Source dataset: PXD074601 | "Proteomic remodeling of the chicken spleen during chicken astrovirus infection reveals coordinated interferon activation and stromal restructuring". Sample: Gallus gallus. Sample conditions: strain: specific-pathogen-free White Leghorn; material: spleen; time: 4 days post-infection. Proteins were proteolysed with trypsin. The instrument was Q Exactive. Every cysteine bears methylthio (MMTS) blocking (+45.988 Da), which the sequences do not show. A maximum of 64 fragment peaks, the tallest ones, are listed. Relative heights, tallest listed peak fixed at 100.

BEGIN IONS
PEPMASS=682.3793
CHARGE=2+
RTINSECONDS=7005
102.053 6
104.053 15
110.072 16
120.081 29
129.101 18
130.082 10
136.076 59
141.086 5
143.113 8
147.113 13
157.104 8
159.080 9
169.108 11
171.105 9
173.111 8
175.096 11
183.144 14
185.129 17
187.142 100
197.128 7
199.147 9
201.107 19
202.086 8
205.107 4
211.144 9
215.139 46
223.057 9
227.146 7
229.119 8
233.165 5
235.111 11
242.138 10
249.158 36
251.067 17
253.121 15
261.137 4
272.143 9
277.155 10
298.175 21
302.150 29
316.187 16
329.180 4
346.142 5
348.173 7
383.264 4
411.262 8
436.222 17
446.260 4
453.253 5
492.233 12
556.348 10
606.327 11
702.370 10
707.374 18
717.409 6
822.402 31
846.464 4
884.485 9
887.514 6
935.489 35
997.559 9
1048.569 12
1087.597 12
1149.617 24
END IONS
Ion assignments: immonium M 104.053, y1-H2O 129.101, y1 147.113, a2 187.142, b2-H2O 197.128, b2 215.139, b3-H2O 298.175, int(IGM) 302.150, b3 316.187, int(TGIG) 329.180, b4-H2O 411.262, y4 436.222, y6 606.327, y7 707.374, y8 822.402, y9 935.489, y10 1048.569, y11 1149.617
Candidate sequences:
1) TLTLLDTGIGMTK 0.99
PTMs: none
Chemical formula: C59H106N14O20S
Mass error: +0.9 ppm
Bond coverage: 8 of 12
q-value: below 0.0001
Source protein: Heat shock cognate protein HSP 90-beta (HSP90AB1, Q04619)
Organism: Gallus gallus
Precursor neutral mass: 1362.744 Da
Order taken from the database: T1-L2, G8-I9, G10-T12